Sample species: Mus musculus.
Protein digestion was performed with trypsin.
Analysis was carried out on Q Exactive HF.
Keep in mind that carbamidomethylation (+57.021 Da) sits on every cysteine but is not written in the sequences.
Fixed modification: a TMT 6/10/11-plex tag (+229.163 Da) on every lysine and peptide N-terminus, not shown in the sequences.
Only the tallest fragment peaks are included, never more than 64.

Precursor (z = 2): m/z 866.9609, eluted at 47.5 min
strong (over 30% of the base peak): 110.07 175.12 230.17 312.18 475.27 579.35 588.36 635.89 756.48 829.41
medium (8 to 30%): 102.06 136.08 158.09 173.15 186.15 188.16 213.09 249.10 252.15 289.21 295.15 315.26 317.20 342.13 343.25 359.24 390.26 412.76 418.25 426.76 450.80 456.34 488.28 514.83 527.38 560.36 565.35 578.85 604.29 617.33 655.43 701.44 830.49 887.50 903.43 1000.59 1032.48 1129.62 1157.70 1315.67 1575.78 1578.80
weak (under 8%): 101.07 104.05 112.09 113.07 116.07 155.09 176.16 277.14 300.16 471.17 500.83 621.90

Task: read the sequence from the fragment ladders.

The 2+ precursor ion, m/z 866.9609, has neutral mass 1731.907 Da.

Take water plus a proton (19.018) as the start and read the y series from the C-terminus:
y1 175.12: +156.10 = R
y2 312.18: +137.06 = H
y4 604.29: +292.11 = perhaps E + Y (order unknown)
y(n) 903.43: +299.14 = a gap, not read here
y(n) 1032.48: +129.05 = E
y(n) 1315.67: +283.19 = a gap, not read here
The last y ion falls 417.24 short of MH+, which corresponds to perhaps G + M, or S + T, after taking off the terminal +229.16 (order unknown)

b fragments, read from the N-terminus, starting with one proton (1.007):
b1 317.20: +316.19 = S with the terminal +229.16
b2 418.25: +101.05 = T
b3 475.27: +57.02 = G
b4 588.36: +113.09 = L/I
b5 701.44: +113.08 = L/I
b6 830.49: +129.05 = E
b7 887.50: +57.01 = G
b8 1000.59: +113.09 = L/I
b9 1129.62: +129.03 = E

Combined: STGLLEGLE<gap 292.11>HR. These steps give only the mass of each gap. I and L are not distinguished.

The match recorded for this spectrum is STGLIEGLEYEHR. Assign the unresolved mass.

- YE: calculated 292.106, observed 292.11
Its calculated mass is 1731.899 Da, and the precursor gives 1731.907.

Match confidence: 0.99
What each peak is: 175.12 -> y1 +R, 312.18 -> y2 +H, 604.29 -> y4 +YE, 903.43 -> y7 +GLE, 1032.48 -> y8 +E, 1315.67 -> y11 +GLI, 317.20 -> b1 +S, 418.25 -> b2 +T, 475.27 -> b3 +G, 588.36 -> b4 +L, 701.44 -> b5 +I, 830.49 -> b6 +E, 887.50 -> b7 +G, 1000.59 -> b8 +L, 1129.62 -> b9 +E, 158.09 -> y1-NH3, 295.15 -> y2-NH3, 289.21 -> a1, 390.26 -> a2, 560.36 -> a4, 300.16 -> int. IEG, 102.06 -> E immonium, 110.07 -> H immonium, 112.09 -> R-NH3 immonium, 136.08 -> Y immonium, 230.17 -> whole tag